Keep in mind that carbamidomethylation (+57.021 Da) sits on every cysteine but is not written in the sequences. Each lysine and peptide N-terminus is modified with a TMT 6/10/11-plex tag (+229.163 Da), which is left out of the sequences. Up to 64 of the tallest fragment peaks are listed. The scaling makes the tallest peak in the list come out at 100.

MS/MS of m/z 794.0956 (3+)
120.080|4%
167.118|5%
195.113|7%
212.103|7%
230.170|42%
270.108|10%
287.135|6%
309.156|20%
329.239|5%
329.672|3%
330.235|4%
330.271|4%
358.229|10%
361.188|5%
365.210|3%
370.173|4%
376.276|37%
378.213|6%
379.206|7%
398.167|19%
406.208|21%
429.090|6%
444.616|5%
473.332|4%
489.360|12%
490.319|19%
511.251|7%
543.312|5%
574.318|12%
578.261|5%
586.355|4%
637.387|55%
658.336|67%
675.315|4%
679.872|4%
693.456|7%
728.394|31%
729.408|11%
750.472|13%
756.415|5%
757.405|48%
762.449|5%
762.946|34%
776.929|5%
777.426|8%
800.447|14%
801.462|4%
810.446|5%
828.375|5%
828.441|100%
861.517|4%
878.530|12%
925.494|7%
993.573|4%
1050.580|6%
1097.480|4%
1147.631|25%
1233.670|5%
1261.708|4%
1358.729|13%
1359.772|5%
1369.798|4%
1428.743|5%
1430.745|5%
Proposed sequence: QGQDVAPPPNPGDQIFNK
Probability correct: 0.99
Could also be: none found
PTMs: only the fixed ones
Error: +2.6 ppm
Explained intensity: 76%
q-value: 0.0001
Source protein: Microtubule-associated protein RP/EB family member 3 (Mapre3, Q5XIT1)
Measured neutral mass: 2379.265 Da
What each peak is:
120.080|4% immonium F
167.118|5% internal PP-CO
195.113|7% internal PP
212.103|7% internal PN
230.170|42% whole tag
270.108|10% internal PGD
287.135|6% n/a
309.156|20% internal PPN
329.239|5% n/a
329.672|3% n/a
330.235|4% a1
330.271|4% n/a
358.229|10% b1
361.188|5% n/a
365.210|3% n/a
370.173|4% n/a
376.276|37% y1
378.213|6% n/a
379.206|7% n/a
398.167|19% internal PGDQ
406.208|21% internal PPPN
429.090|6% n/a
444.616|5% n/a
473.332|4% n/a
489.360|12% n/a
490.319|19% y2
511.251|7% internal PGDQI
543.312|5% b3
574.318|12% y8++
578.261|5% internal PPNPGD
586.355|4% n/a
637.387|55% y3
658.336|67% b4
675.315|4% n/a
679.872|4% y10++
693.456|7% n/a
728.394|31% y11++
729.408|11% a5
750.472|13% y4
756.415|5% n/a
757.405|48% b5
762.449|5% n/a
762.946|34% n/a
776.929|5% n/a
777.426|8% n/a
800.447|14% a6
801.462|4% n/a
810.446|5% n/a
828.375|5% n/a
828.441|100% b6
861.517|4% n/a
878.530|12% y5
925.494|7% b7
993.573|4% n/a
1050.580|6% y7
1097.480|4% n/a
1147.631|25% y8
1233.670|5% n/a
1261.708|4% n/a
1358.729|13% y10
1359.772|5% n/a
1369.798|4% n/a
1428.743|5% n/a
1430.745|5% n/a

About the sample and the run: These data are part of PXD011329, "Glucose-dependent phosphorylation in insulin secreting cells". The sample derives from Rattus norvegicus. Sample conditions: strain: INS-1E; material: cell lysate; medium: Krebs-Ringer bicarbonate HEPES buffer; multiplexed conditions: high glucose 16.7 mM and low glucose 2.5 mM at 5, 30 and 60 min. Digested with trypsin. MS/MS acquired on LTQ Orbitrap Elite.